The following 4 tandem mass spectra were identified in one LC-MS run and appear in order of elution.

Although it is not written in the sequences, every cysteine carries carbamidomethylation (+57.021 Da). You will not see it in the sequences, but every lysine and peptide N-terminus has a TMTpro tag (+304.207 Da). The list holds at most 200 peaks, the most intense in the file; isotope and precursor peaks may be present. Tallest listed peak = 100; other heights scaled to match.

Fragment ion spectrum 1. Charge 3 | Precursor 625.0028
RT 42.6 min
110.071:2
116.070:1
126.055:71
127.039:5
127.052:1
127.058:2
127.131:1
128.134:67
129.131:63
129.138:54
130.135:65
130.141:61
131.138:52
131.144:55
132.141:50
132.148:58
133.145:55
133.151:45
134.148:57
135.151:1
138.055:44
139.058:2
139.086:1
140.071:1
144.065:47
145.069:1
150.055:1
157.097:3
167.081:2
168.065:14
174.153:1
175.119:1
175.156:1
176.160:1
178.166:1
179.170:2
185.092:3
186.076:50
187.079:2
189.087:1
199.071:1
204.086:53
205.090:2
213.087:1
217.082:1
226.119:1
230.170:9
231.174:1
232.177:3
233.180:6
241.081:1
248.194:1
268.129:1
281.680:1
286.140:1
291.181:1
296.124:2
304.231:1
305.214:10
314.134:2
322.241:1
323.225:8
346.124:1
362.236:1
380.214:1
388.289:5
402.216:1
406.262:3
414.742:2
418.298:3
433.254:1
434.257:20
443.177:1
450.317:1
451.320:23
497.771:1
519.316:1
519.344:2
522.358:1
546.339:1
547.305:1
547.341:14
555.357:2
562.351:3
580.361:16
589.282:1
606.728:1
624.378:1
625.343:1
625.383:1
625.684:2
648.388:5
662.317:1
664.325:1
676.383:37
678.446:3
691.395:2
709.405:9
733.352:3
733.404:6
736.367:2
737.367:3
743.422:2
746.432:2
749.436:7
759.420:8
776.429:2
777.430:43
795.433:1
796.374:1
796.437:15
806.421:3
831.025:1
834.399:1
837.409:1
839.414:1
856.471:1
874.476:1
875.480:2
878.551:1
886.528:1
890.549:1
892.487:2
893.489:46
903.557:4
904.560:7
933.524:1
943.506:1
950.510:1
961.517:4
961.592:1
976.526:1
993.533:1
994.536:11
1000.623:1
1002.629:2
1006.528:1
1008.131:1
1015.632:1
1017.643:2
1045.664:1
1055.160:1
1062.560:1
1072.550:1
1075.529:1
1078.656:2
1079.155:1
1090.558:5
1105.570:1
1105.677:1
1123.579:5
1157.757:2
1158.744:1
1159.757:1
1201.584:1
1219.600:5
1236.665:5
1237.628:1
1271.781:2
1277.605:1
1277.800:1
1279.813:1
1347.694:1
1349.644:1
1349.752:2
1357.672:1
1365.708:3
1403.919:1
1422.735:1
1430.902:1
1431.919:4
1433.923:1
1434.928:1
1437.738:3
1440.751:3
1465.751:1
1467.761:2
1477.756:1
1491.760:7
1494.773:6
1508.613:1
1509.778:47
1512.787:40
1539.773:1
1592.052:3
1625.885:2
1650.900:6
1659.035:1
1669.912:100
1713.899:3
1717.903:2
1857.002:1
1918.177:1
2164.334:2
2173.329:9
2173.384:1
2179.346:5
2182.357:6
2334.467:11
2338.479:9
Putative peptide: ELETPSEEK plus O-linked sugar of composition HexNAc1 (+203.079 Da), site not determined (0.90)
Assigned peaks:
mz,ion
127.131,reporter ion
128.134,reporter ion
129.131,reporter ion
129.138,reporter ion
130.135,reporter ion
130.141,reporter ion
131.138,reporter ion
131.144,reporter ion
132.141,reporter ion
132.148,reporter ion
133.145,reporter ion
133.151,reporter ion
134.148,reporter ion
135.151,reporter ion
138.055,ox HexNAc fragment
139.058,ox HexNAc fragment isotope
144.065,ox HexNAc fragment
145.069,ox HexNAc fragment isotope
157.097,internal PS-CO
167.081,internal PS-H2O
168.065,ox HexNAc-2H2O
185.092,internal PS
186.076,ox HexNAc-H2O
187.079,ox HexNAc-H2O isotope
189.087,internal SE-CO
199.071,internal SE-H2O
204.086,ox HexNAc
205.090,ox HexNAc isotope
217.082,internal SE
268.129,internal TPS-H2O
281.680,y2-H2O 2+
286.140,internal TPS
296.124,internal PSE-H2O
305.214,whole tag
314.134,internal PSE
346.124,internal SEE
406.262,a1
434.257,b1
443.177,internal PSEE
451.320,y1
519.344,a2
547.341,b2
562.351,y2-H2O
580.361,y2
648.388,a3
676.383,b3
691.395,y3-H2O
709.405,y3
749.436,a4
759.420,b4-H2O
777.430,b4
796.437,y4
875.480,y5-H2O
893.489,y5
933.524,a6
943.506,b6-H2O
961.517,b6
994.536,y6
1062.560,a7
1090.558,b7
1105.570,y7-H2O
1123.579,y7
1219.600,b8
1236.665,y8
1669.912,Y0

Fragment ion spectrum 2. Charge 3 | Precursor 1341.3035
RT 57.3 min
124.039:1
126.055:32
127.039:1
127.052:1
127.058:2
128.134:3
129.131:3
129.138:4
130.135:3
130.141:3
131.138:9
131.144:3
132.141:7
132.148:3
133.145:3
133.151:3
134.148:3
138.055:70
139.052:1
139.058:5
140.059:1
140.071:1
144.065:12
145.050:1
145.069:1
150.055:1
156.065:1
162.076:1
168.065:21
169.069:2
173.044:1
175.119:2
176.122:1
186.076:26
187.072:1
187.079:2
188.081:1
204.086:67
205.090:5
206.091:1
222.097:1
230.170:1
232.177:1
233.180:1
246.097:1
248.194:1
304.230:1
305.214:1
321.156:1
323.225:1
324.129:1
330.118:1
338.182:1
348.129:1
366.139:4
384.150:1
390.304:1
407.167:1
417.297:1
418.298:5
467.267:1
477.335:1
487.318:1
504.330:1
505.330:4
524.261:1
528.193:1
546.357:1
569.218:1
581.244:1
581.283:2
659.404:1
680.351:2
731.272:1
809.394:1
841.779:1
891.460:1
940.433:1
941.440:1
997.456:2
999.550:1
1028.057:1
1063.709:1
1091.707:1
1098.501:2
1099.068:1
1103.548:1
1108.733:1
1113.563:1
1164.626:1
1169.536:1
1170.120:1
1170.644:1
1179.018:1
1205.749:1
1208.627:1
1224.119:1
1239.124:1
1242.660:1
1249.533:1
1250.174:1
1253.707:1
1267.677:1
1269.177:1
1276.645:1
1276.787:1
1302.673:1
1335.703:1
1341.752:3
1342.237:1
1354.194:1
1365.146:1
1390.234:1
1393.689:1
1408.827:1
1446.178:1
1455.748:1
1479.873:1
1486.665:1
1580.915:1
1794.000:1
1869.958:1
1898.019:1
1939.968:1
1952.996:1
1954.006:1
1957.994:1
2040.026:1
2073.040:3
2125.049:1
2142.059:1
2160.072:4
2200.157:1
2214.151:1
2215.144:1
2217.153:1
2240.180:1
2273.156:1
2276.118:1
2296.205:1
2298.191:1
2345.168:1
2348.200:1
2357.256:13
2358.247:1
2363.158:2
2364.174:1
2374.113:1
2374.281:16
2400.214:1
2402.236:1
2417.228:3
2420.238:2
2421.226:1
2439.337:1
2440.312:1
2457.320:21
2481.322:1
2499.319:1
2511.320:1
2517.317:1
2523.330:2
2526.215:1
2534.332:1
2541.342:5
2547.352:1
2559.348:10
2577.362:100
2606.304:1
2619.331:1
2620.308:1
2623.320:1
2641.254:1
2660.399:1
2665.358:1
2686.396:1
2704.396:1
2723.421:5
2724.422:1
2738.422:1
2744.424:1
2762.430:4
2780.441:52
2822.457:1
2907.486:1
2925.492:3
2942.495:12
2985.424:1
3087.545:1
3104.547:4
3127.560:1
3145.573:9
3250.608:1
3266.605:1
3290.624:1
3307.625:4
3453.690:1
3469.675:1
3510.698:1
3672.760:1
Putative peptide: ISPGKN[Glycan:HexNAc5Hex3Fuc1]ATGMEVGWYR (0.90)
Elemental formula: C158[13C]14H275N29[15N]4O73S
Monoisotopic mass: 4020.8893 Da
Assigned peaks:
mz,ion
128.134,reporter ion
129.131,reporter ion
129.138,reporter ion
130.135,reporter ion
130.141,reporter ion
131.138,reporter ion
131.144,reporter ion
132.141,reporter ion
132.148,reporter ion
133.145,reporter ion
133.151,reporter ion
134.148,reporter ion
138.055,ox HexNAc fragment
139.058,ox HexNAc fragment isotope
144.065,ox HexNAc fragment
145.069,ox HexNAc fragment isotope
168.065,ox HexNAc-2H2O
169.069,ox HexNAc-2H2O isotope
175.119,y1
176.122,y1 isotope
186.076,ox HexNAc-H2O
187.079,ox HexNAc-H2O isotope
188.081,ox HexNAc-H2O 2nd isotope
204.086,ox HexNAc
205.090,ox HexNAc isotope
206.091,ox HexNAc 2nd isotope
305.214,whole tag
366.139,ox HexHexNAc
390.304,a1
418.298,b1
505.330,b2
581.283,y4
680.351,y5
997.456,y8
1063.709,a5
1091.707,b5
1098.501,y9
1169.536,y10
2374.281,Y0
2577.362,Y1
2723.421,Y1+Fuc
2724.422,Y1+Fuc isotope
2780.441,Y2
2942.495,Y3
3104.547,Y4

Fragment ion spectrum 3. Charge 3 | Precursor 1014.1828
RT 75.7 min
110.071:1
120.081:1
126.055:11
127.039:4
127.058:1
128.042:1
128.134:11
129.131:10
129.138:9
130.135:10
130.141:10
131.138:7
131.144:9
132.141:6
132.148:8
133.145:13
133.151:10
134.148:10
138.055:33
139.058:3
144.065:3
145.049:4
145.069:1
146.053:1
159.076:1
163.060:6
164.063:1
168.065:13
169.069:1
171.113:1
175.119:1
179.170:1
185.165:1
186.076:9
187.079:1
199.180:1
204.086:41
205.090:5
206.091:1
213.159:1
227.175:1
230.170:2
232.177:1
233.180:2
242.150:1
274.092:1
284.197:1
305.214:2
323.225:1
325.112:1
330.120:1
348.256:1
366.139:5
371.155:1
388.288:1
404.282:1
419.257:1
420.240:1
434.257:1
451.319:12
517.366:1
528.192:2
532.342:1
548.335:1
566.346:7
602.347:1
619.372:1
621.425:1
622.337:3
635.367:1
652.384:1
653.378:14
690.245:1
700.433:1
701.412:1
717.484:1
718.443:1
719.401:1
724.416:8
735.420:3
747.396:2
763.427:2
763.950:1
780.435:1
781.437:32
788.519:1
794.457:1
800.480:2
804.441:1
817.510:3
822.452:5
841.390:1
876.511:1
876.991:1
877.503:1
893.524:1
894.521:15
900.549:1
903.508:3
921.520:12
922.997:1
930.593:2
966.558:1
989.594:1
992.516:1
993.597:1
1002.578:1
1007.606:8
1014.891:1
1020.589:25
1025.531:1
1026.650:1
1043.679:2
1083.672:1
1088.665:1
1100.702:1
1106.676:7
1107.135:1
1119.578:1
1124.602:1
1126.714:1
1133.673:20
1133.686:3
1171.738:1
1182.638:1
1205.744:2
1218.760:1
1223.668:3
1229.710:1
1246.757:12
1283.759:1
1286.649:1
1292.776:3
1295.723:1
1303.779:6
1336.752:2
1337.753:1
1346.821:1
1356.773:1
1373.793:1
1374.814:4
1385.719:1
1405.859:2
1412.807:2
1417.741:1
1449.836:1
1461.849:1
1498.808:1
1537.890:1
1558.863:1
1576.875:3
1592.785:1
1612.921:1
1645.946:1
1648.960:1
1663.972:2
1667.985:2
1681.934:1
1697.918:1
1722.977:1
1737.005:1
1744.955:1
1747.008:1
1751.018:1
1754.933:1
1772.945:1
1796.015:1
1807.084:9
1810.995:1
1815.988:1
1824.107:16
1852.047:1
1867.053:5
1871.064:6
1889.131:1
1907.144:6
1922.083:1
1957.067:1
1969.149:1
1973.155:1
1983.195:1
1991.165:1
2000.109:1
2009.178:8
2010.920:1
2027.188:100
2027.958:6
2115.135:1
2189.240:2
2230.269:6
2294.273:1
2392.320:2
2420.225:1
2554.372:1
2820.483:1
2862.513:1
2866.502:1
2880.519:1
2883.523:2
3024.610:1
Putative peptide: N[Glycan:HexNAc2Hex5]LSVVILGASDK (0.90)
Elemental formula: C115[13C]14H220N18[15N]4O59
Monoisotopic mass: 3039.5242 Da
Assigned peaks:
mz,ion
128.134,reporter ion
129.131,reporter ion
129.138,reporter ion
130.135,reporter ion
130.141,reporter ion
131.138,reporter ion
131.144,reporter ion
132.141,reporter ion
132.148,reporter ion
133.145,reporter ion
133.151,reporter ion
134.148,reporter ion
138.055,ox HexNAc fragment
139.058,ox HexNAc fragment isotope
144.065,ox HexNAc fragment
145.069,ox HexNAc fragment isotope
159.076,internal AS
168.065,ox HexNAc-2H2O
169.069,ox HexNAc-2H2O isotope
171.113,internal LG
185.165,internal VI-CO
186.076,ox HexNAc-H2O
187.079,ox HexNAc-H2O isotope
199.180,internal IL-CO
204.086,ox HexNAc
205.090,ox HexNAc isotope
206.091,ox HexNAc 2nd isotope
213.159,internal VI
227.175,internal IL
242.150,internal LGA
284.197,internal ILG
305.214,whole tag
366.139,ox HexHexNAc
419.257,b1
451.319,y1
528.192,ox Hex2HexNAc
532.342,b2
548.335,y2-H2O
566.346,y2
635.367,y3-H2O
653.378,y3
718.443,b4
724.416,y4
763.427,y5-H2O
781.437,y5
800.480,b5-NH3
817.510,b5
894.521,y6
930.593,b6
1007.606,y7
1043.679,b7
1100.702,b8
1106.676,y8
1205.744,y9
1292.776,y10
1405.859,y11
1824.107,Y0
2027.188,Y1
2230.269,Y2
2392.320,Y3

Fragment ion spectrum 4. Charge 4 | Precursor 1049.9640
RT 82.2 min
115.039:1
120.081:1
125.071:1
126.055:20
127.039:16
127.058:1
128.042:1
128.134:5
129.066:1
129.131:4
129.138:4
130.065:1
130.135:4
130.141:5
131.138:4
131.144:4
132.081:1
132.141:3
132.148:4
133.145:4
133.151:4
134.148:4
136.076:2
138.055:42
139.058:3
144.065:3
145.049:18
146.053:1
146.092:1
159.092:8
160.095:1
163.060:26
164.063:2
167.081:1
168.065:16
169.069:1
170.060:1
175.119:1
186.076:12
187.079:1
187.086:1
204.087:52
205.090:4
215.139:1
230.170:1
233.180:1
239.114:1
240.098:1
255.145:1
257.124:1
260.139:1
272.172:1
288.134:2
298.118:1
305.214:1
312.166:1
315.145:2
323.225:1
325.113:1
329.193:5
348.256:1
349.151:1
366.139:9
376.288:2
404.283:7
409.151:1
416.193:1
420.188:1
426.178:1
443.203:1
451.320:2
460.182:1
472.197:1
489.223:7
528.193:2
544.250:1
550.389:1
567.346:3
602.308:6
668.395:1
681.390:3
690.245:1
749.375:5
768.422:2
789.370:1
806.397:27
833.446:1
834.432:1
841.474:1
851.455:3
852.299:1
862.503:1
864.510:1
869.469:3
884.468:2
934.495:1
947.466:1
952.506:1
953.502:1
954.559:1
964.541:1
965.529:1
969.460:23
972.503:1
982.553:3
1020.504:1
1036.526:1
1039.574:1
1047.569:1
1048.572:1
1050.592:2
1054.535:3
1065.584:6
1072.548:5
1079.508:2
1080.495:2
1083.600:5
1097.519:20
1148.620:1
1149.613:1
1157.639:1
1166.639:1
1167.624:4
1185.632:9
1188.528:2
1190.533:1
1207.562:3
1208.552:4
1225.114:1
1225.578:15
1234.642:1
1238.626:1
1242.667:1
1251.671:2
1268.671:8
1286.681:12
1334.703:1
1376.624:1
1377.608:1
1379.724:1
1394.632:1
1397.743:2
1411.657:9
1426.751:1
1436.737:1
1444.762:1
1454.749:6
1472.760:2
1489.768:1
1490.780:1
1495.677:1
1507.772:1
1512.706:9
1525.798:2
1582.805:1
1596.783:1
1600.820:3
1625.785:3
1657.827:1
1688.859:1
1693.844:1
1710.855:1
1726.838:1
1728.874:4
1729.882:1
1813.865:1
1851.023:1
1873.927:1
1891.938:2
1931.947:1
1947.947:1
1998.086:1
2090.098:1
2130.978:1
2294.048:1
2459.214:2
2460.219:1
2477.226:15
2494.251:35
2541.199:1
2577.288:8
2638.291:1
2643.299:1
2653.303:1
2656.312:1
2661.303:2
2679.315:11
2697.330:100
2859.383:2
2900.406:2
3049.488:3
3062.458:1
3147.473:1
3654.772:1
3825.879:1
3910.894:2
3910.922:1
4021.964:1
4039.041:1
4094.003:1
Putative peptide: VYN[Glycan:HexNAc2Hex8]STLTWQQYGFLCGPR (0.90)
Elemental formula: C172[13C]7H275N29[15N]2O81S
Monoisotopic mass: 4195.8249 Da
Assigned peaks:
mz,ion
120.081,immonium F
128.134,reporter ion
129.131,reporter ion
129.138,reporter ion
130.135,reporter ion
130.141,reporter ion
131.138,reporter ion
131.144,reporter ion
132.141,reporter ion
132.148,reporter ion
133.145,reporter ion
133.151,reporter ion
134.148,reporter ion
136.076,immonium Y
138.055,ox HexNAc fragment
139.058,ox HexNAc fragment isotope
144.065,ox HexNAc fragment
159.092,immonium W
160.095,immonium W isotope
168.065,ox HexNAc-2H2O
169.069,ox HexNAc-2H2O isotope
186.076,ox HexNAc-H2O
187.079,ox HexNAc-H2O isotope
204.087,ox HexNAc
205.090,ox HexNAc isotope
215.139,internal TL
257.124,internal QQ
260.139,internal TW-CO
272.172,y2
288.134,internal TW
305.214,whole tag
315.145,internal WQ
329.193,y3
349.151,internal QYG
366.139,ox HexHexNAc
376.288,a1
404.283,b1
416.193,internal TWQ
420.188,internal QQY
443.203,internal WQQ
472.197,y4-NH3
489.223,y4
528.193,ox Hex2HexNAc
544.250,internal TWQQ
567.346,b2
602.308,y5
681.390,b3
749.375,y6
768.422,b4
806.397,y7
841.474,a5
851.455,b5-H2O
869.469,b5
954.559,a6
964.541,b6-H2O
965.529,b6-NH3
969.460,y8
982.553,b6
1065.584,b7-H2O
1080.495,y9-NH3
1083.600,b7
1097.519,y9
1208.552,y10-NH3
1225.578,y10
1251.671,b8-H2O
1394.632,y11-NH3
1397.743,b9
1411.657,y11
1512.706,y12
1525.798,b10
1625.785,y13
2494.251,Y0
2697.330,Y1
2900.406,Y2

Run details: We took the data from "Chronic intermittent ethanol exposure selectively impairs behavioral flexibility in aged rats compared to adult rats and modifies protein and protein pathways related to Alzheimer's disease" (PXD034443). Sample from Rattus norvegicus. Sample conditions: material: hippocampus; time: aged (70 weeks old at start); tmt mix: ethanol gavage and water gavage rats; fraction: 11. The digestion used trypsin. Instrument | Q Exactive HF.